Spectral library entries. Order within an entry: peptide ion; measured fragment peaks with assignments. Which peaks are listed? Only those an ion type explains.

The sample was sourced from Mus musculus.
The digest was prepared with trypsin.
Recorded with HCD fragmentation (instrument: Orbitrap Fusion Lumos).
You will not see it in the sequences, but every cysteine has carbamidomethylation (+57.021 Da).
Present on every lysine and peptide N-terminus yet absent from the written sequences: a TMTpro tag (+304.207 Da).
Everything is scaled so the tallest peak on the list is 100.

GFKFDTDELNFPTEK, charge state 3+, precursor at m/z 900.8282
120.081, 4 "immonium F"
199.108, 3 "internal-PT"
305.214, 14 "whole tag"
362.236, 5 "b1"
389.735, 12 "y4²⁺"
451.320, 37 "y1"
463.270, 3 "y5²⁺"
471.309, 5 "b3²⁺"
509.305, 4 "b2"
544.843, 3 "b4²⁺"
562.352, 3 "y2-H2O"
580.363, 21 "y2"
602.355, 27 "b5²⁺"
681.411, 22 "y3"
710.393, 31 "b7²⁺"
760.455, 8 "y4-H2O"
774.914, 32 "b8²⁺"
775.415, 34 "b8²⁺ 13C"
778.464, 100 "y4"
831.457, 16 "b9²⁺"
831.958, 23 "b9²⁺ 13C"
879.967, 3 "b10-NH3²⁺"
888.477, 36 "b10²⁺"
888.979, 52 "b10²⁺ 13C"
925.531, 20 "y5"
962.012, 7 "b11²⁺"
962.512, 14 "b11²⁺ 13C"
1039.575, 8 "y6"
1152.661, 3 "y7"
1203.699, 6 "b5"
1264.668, 9 "y8-NH3"
1419.779, 4 "b7"
Confidence in the match: 0.99